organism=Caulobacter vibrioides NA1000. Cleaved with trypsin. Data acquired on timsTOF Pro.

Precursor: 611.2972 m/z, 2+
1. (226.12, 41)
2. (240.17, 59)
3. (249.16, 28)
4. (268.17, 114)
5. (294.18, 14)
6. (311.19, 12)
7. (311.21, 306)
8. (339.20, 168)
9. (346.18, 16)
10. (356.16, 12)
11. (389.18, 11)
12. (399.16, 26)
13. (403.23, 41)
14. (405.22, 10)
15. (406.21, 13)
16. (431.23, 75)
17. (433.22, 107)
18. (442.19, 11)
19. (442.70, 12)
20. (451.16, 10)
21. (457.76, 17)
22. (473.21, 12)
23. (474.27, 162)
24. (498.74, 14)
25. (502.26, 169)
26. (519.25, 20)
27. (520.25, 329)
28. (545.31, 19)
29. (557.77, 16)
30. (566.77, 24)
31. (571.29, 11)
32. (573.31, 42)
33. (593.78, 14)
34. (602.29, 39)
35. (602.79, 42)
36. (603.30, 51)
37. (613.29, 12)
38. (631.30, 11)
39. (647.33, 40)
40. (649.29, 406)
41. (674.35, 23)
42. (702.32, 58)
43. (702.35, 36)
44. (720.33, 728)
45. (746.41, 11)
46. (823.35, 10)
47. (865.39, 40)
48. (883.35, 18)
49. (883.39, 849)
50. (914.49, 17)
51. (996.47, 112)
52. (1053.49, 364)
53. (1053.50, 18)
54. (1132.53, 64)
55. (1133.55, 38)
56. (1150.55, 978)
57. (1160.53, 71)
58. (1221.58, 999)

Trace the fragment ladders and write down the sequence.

Precursor m/z = 611.2972, charge = 2+, neutral mass = 1220.580 Da.

y series, C-terminal residue first, counted from water plus a proton (19.018):
y(n) 346.18: +327.16 = a gap, left open
y(n) 433.22: +87.04 = S
y(n) 520.25: +87.03 = S
y(n) 649.29: +129.04 = E
y(n) 720.33: +71.04 = A
y(n) 883.39: +163.06 = Y
y(n) 996.47: +113.08 = L/I
y(n) 1053.49: +57.02 = G
y(n) 1150.55: +97.06 = P
Step from the final y ion to the whole peptide (MH+): 71.04 = A

For the b series, read from the N-terminus and start from a proton (1.007):
b(n) 226.12: +225.11 = possibly P + Q
b(n) 339.20: +113.08 = L/I
b(n) 502.26: +163.06 = Y
b(n) 573.31: +71.05 = A
b(n) 702.35: +129.04 = E

The steps fix APGLYAESS[327.16 Da], where a mass stands for residues that they leave open. Mass does not tell L from I, so L stands for either.

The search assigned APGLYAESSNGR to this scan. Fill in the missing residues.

The gap of 327.16 is NGR, calculated 327.166.
The whole peptide comes to 1220.579 Da, against 1220.580 measured.

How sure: confident, 99%
Peaks accounted for:
226.12: b3
268.17: int. PGL
311.21: a4
339.20: b4
346.18: y3
431.23: int. PGLY
433.22: y4
474.27: a5
498.74: y9(2+)
502.26: b5
520.25: y5
545.31: a6
566.77: y11-H2O(2+)
573.31: b6
602.29: precursor-H2O(2+)
602.79: precursor-NH3(2+)
631.30: int. PGLYAE
649.29: y6
674.35: a7
702.32: y7-H2O
702.35: b7
720.33: y7
883.39: y8
996.47: y9
1053.49: y10
1132.53: y11-H2O
1150.55: y11
1221.58: precursor